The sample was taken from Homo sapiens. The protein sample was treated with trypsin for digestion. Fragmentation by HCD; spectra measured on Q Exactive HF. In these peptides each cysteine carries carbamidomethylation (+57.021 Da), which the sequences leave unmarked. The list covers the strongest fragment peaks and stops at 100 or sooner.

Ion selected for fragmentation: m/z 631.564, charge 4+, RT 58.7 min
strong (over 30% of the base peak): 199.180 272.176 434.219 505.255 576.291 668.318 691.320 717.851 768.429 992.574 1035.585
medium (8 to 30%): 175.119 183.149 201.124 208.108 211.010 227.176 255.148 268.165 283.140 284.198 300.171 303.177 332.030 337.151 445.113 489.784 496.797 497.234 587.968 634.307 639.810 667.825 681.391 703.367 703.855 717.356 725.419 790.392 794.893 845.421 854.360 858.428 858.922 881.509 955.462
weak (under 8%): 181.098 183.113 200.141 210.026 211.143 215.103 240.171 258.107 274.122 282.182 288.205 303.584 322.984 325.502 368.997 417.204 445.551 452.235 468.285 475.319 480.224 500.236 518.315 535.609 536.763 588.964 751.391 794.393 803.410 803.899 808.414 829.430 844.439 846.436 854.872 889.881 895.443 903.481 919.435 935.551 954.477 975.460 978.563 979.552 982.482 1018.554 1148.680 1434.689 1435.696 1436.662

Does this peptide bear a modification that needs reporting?
None to report.

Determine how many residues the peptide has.
23 residues long.

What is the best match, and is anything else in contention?
  QPQFISRDWHGVPGQVDAAMAGR, 0.99

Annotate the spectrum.
175.119: y1, 208.108: b2-H2O, 258.107: internal DAA, 274.122: internal AAM, 283.140: internal PGQ, 303.177: y3, 337.151: b3-NH3, 434.219: y4, 497.234: internal PGQVD, 505.255: y5, 536.763: y11++, 576.291: y6, 639.810: b10-NH3++, 667.825: b11-H2O++, 668.318: b11-NH3++, 691.320: y7, 717.356: b12-H2O++, 717.851: b12-NH3++, 790.392: y8, 794.393: b14-H2O++, 794.893: b14-NH3++, 803.410: b14++, 858.428: b15-H2O++, 858.922: b15-NH3++, 954.477: b8-H2O, 955.462: y18++, 975.460: y10, 1434.689: b12-NH3, 1435.696: b12-NH3 13C

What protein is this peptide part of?
Vitronectin (VTN, P04004), residues 331 to 353.

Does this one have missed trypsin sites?
1: after R7.

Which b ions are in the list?
b14.

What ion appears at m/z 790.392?
m/z 790.392 corresponds to y8, i.e. the last 8 residues (VDAAMAGR), charge 1+.